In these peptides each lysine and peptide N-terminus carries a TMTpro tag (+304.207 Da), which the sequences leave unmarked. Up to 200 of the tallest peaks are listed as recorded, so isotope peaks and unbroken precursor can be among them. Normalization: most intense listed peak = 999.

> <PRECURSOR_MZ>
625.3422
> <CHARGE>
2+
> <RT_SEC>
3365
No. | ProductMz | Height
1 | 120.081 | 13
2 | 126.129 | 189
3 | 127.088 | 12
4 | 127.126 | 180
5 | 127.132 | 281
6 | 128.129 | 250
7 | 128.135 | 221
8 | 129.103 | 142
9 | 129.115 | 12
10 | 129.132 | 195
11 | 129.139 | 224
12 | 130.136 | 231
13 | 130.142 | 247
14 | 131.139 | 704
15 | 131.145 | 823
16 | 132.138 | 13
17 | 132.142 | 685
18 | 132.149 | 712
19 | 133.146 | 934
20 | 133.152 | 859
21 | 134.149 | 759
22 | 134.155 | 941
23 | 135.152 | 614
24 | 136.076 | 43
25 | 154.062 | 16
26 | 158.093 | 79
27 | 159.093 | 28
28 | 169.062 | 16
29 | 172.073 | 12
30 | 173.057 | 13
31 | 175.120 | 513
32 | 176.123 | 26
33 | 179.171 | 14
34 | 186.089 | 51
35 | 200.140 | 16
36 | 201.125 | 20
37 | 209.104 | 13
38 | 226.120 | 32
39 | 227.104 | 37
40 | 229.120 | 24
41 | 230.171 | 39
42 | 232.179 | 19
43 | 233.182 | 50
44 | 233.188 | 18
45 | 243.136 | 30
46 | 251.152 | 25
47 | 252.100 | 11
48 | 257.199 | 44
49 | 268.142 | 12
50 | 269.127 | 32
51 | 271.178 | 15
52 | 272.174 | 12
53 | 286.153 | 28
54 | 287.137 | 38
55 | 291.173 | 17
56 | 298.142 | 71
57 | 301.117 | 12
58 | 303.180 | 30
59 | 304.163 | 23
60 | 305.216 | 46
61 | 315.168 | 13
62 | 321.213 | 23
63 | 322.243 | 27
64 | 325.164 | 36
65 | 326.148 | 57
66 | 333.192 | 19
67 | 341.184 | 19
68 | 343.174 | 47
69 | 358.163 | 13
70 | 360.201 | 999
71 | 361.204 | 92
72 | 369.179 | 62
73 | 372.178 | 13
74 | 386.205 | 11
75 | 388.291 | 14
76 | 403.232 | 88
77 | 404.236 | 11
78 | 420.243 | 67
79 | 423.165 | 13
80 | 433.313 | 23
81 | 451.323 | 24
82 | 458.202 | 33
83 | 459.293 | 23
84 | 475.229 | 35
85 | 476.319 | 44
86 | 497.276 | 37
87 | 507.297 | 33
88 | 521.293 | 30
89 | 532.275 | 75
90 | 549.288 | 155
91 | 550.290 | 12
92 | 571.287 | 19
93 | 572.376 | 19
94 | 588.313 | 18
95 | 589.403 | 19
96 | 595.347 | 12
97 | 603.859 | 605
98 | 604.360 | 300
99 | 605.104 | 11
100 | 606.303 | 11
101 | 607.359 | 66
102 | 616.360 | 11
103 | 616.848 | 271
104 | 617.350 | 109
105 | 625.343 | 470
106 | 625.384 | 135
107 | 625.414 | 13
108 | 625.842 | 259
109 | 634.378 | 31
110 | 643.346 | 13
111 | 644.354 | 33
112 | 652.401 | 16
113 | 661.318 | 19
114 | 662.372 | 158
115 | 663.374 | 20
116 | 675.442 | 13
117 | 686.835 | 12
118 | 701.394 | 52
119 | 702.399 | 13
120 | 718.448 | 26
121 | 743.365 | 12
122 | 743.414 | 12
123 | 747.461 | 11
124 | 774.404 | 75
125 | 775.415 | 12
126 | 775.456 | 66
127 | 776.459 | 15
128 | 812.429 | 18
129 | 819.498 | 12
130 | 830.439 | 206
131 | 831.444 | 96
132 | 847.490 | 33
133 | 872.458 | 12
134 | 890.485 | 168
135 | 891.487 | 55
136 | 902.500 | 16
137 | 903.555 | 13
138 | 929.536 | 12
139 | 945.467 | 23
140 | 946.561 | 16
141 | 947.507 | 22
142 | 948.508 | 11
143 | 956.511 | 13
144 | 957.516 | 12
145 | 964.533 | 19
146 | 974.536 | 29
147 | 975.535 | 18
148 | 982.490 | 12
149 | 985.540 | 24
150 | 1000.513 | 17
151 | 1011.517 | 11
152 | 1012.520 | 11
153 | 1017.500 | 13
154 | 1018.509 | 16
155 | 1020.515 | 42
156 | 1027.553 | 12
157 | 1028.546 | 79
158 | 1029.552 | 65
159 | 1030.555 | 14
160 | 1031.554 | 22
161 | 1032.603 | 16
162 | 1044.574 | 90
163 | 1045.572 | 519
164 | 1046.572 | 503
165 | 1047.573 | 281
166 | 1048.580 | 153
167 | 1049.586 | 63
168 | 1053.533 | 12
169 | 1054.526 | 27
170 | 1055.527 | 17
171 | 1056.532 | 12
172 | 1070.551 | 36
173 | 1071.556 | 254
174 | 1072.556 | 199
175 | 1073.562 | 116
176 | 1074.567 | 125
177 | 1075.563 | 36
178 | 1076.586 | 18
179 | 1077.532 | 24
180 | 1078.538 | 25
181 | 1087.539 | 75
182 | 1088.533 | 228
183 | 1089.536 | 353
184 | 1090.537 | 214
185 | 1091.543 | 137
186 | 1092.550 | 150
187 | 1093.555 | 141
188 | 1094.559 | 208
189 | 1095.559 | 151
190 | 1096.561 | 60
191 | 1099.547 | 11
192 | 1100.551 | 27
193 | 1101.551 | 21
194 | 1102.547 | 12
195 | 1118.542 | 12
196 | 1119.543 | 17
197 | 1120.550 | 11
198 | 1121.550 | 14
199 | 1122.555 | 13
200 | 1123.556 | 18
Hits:
* DEILDGQR (confidence 0.99)
Modified residues: only the fixed ones | Formula: C46[13C]7H89N13[15N]2O19 | Calculated mass: 1248.6635 Da | Mass error: +5.1 ppm | Bond coverage: 7 of 7 | Source protein: Activating signal cointegrator 1 (Trip4, Q9QXN3) | Location: 90-97 | Taxon: Mus musculus | Order not shown by the fragments: none
Ion assignments: tag reporter 126.129, tag reporter 127.126, tag reporter 127.132, tag reporter 128.129, tag reporter 128.135, immonium R 129.115, tag reporter 129.132, tag reporter 129.139, tag reporter 130.136, tag reporter 130.142, tag reporter 131.139, tag reporter 131.145, tag reporter 132.138, tag reporter 132.142, tag reporter 132.149, tag reporter 133.146, tag reporter 133.152, tag reporter 134.149, tag reporter 134.155, tag reporter 135.152, y1-NH3+ 158.093, y1+ 175.120, y1+ 13C 176.123, y2-NH3+ 286.153, int. DGQ 301.117, y2+ 303.180, cleaved tag 305.216, y3-NH3+ 343.174, y3+ 360.201, y3+ 13C 361.204, b1+ 420.243, y4-NH3+ 458.202, y4+ 475.229, a2+ 521.293, b2+ 549.288, b2+ 13C 550.290, y5-NH3+ 571.287, y5+ 588.313, prec++ 625.343, prec++ 13C 625.842, a3+ 634.378, b3+ 662.372, b3+ 13C 663.374, y6+ 701.394, y6+ 13C 702.399, a4+ 747.461, b4+ 775.456, b4+ 13C 776.459, y7-H2O+ 812.429, y7+ 830.439, y7+ 13C 831.444, b5+ 890.485, b5+ 13C 891.487, b6+ 947.507, b6+ 13C 948.508

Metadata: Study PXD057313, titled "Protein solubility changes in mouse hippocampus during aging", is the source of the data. Organism of origin: Mus musculus. Conditions of this sample: run type: fraction series; material: hippocampus; fraction: 14. Proteolysis: trypsin. How were the spectra acquired? On Orbitrap Exploris 480, using HCD.